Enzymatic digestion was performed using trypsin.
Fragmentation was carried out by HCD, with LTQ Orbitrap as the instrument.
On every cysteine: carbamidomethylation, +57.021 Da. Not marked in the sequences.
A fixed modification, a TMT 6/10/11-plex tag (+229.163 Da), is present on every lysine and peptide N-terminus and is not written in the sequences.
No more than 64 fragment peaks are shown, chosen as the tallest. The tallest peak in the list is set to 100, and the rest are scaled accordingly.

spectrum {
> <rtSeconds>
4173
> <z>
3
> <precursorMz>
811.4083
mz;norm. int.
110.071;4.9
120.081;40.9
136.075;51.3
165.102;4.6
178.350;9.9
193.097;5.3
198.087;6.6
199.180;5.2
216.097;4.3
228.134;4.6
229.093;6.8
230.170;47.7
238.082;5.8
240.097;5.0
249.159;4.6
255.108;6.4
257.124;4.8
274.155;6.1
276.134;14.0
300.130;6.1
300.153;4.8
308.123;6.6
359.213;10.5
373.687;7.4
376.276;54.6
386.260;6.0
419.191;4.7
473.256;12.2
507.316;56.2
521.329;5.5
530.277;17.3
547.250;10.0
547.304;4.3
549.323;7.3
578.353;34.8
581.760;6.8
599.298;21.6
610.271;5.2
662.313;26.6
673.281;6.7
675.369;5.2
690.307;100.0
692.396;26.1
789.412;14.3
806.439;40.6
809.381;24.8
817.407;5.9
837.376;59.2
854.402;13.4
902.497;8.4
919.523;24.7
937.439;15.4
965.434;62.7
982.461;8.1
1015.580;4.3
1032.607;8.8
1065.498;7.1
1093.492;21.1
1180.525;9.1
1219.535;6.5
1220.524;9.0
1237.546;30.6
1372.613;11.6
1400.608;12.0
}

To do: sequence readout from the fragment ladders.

Since the precursor at m/z 811.4083 has charge 3+, its neutral mass is 2431.203 Da.

Here is the y series, read from the C-terminus and starting from water plus a proton (19.018):
y1 376.276: +357.258 = K(+229.16)
y2 507.316: +131.040 = M
y3 578.353: +71.037 = A
y4 692.396: +114.043 = N
y5 806.439: +114.043 = N
y6 919.523: +113.084 = L/I
y7 1032.607: +113.084 = L/I
MH+ minus the last y ion: 1399.60 = residues left unassigned

b series, read from the N-terminus, starting from a proton (1.007):
b1 359.213: +358.206 = E with the terminal +229.16
b2 473.256: +114.043 = N
b3 530.277: +57.021 = G
b4 690.307: +160.030 = C(+57.02)
b5 837.376: +147.069 = F
b6 965.434: +128.058 = Q
b7 1093.492: +128.058 = Q
b8 1180.525: +87.033 = S
b9 1237.546: +57.021 = G
b10 1400.608: +163.062 = Y

The spectrum matches ENGCFQQSGYLLNNAMK, whose calculated mass is 2431.203 Da. Note that the steps do not separate L from I.

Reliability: 0.99
Peak assignments: immonium F at 120.081, immonium Y at 136.075, int(QS-H2O) at 198.087, int(QS) at 216.097, int(LN) at 228.134, int(NN) at 229.093, intact tag at 230.170, int(QQ) at 257.124, int(FQ) at 276.134, int(NNA) at 300.130, int(SGY) at 308.123, b1 at 359.213, y1 at 376.276, b2 at 473.256, y2 at 507.316, b3 at 530.277, y3 at 578.353, a4 at 662.313, b4-NH3 at 673.281, y4-NH3 at 675.369, b4 at 690.307, y4 at 692.396, y5-NH3 at 789.412, y5 at 806.439, a5 at 809.381, b5 at 837.376, y6-NH3 at 902.497, y6 at 919.523, a6 at 937.439, b6 at 965.434, y7-NH3 at 1015.580, y7 at 1032.607, a7 at 1065.498, b7 at 1093.492, b8 at 1180.525, b9-H2O at 1219.535, b9-NH3 at 1220.524, b9 at 1237.546, a10 at 1372.613, b10 at 1400.608